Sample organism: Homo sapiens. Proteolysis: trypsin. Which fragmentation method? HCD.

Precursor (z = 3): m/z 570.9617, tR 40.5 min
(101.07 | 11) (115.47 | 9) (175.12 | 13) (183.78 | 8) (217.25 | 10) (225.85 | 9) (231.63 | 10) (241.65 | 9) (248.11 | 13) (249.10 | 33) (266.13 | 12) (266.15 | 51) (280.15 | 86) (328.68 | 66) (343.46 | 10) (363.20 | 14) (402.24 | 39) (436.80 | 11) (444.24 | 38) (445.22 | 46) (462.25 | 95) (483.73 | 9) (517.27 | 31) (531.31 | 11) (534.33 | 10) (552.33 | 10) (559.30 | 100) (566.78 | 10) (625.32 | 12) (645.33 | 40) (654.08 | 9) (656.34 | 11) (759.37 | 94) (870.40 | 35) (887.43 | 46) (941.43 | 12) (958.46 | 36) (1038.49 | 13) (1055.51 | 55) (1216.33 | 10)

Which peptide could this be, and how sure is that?
  QHPVPPPAQNQN(deam)QVR | 98%

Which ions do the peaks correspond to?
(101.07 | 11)[a1+] (115.47 | 9)[?] (175.12 | 13)[y1+] (183.78 | 8)[?] (217.25 | 10)[?] (225.85 | 9)[?] (231.63 | 10)[b4++] (241.65 | 9)[?] (248.11 | 13)[b2-H2O+] (249.10 | 33)[b2-NH3+] (266.13 | 12)[b2+] (266.15 | 51)[?] (280.15 | 86)[b5++] (328.68 | 66)[b6++] (343.46 | 10)[?] (363.20 | 14)[int. PPPA] (402.24 | 39)[y3+] (436.80 | 11)[?] (444.24 | 38)[b4-H2O+] (445.22 | 46)[b4-NH3+] (462.25 | 95)[b4+] (483.73 | 9)[?] (517.27 | 31)[y4+] (531.31 | 11)[?] (534.33 | 10)[?] (552.33 | 10)[?] (559.30 | 100)[b5+] (566.78 | 10)[?] (625.32 | 12)[y11++] (645.33 | 40)[y5+] (654.08 | 9)[?] (656.34 | 11)[?] (759.37 | 94)[y6+] (870.40 | 35)[y7-NH3+] (887.43 | 46)[y7+] (941.43 | 12)[y8-NH3+] (958.46 | 36)[y8+] (1038.49 | 13)[y9-NH3+] (1055.51 | 55)[y9+] (1216.33 | 10)[?]

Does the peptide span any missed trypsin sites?
Missed sites: 0.

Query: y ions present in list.
y1, y3, y4, y5, y6, y7, y8, y9 and y11.